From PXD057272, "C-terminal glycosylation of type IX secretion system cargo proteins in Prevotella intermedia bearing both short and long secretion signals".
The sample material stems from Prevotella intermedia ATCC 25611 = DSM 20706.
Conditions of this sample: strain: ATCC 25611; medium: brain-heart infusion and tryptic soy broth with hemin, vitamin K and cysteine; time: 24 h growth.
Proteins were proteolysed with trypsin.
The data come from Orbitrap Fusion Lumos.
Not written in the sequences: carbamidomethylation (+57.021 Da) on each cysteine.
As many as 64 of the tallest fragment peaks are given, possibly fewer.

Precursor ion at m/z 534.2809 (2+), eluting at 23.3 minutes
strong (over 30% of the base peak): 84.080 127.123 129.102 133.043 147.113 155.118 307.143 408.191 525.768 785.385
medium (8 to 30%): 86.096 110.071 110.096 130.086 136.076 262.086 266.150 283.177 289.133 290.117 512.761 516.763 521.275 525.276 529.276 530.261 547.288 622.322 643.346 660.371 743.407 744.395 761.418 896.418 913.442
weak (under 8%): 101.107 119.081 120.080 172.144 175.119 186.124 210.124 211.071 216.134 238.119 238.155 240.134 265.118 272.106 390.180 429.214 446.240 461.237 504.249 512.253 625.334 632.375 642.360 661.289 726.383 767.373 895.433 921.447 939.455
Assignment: [+26.0157]-KQYTLTCK (confidence 90%)
Calculated mass: 1066.5481 Da
Precursor error: -0.8 ppm
Matched intensity: 86%
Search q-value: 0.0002
Neutral mass: 1066.547 Da
Residues the ladder does not order: none
What each peak is: 147.113 -> y1; 307.143 -> y2; 408.191 -> y3; 521.275 -> y4; 622.322 -> y5; 785.385 -> y6; 913.442 -> y7; 155.118 -> b1; 283.177 -> b2; 446.240 -> b3; 547.288 -> b4; 660.371 -> b5; 761.418 -> b6; 921.447 -> b7; 129.102 -> y1-H2O; 130.086 -> y1-NH3; 289.133 -> y2-H2O; 290.117 -> y2-NH3; 390.180 -> y3-H2O; 504.249 -> y4-NH3; 767.373 -> y6-H2O; 895.433 -> y7-H2O; 896.418 -> y7-NH3; 266.150 -> b2-NH3; 429.214 -> b3-NH3; 529.276 -> b4-H2O; 530.261 -> b4-NH3; 642.360 -> b5-H2O; 643.346 -> b5-NH3; 743.407 -> b6-H2O; 744.395 -> b6-NH3; 127.123 -> a1; 632.375 -> a5; 525.276 -> prec-H2O++; 525.768 -> prec-NH3++; 262.086 -> internal TC; 265.118 -> internal YT; 84.080 -> imm(K-NH3); 86.096 -> imm(L/I); 101.107 -> imm(K); 133.043 -> imm(C(cam)); 136.076 -> imm(Y)